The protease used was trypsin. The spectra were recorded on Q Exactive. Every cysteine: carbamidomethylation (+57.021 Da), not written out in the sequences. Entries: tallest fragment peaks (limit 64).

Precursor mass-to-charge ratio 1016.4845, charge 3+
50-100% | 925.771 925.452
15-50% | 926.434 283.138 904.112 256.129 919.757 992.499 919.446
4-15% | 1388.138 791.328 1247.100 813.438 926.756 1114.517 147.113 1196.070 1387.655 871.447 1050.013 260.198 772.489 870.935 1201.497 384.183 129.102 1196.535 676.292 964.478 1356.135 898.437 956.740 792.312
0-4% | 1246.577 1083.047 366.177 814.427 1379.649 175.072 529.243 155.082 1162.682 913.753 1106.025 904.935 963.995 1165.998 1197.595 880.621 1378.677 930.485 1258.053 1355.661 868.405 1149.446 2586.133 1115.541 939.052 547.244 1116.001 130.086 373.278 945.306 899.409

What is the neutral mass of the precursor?
The calculation (m/z − 1.00728) × 3 returns 3046.432 Da.

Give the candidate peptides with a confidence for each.
- SSVPGQTYEDGWDGTSM[+15.9949]AGPHVSAVAALLK [very strong]

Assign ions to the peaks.
129.10: y1-H2O | 130.09: y1-NH3 | 147.11: y1 | 175.07: b2 | 256.13: b3-H2O | 260.20: y2 | 283.14: internal PGQ | 373.28: y3 | 676.29: internal PGQTYE | 772.49: y8 | 813.44: y17++ | 870.94: y18++ | 964.00: y19++ | 992.50: y20++ | 1050.01: y21++ | 1106.03: y22-NH3++ | 1114.52: y22++ | 1162.68: y12 | 1196.07: y23++ | 1246.58: y24++ | 1258.05: b25-H2O++ | 1355.66: y27-CH4SO++ | 1378.68: y27-H2O++ | 1387.66: y27++ | 2586.13: b26-H2O

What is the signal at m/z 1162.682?
The m/z 1162.682 peak is y12, meaning the last 12 residues (GPHVSAVAALLK), charge 1+.

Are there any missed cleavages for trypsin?
Zero missed sites.

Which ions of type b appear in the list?
b2.

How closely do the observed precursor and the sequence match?
Theory gives m/z 1016.4853; the error is then -0.8 ppm.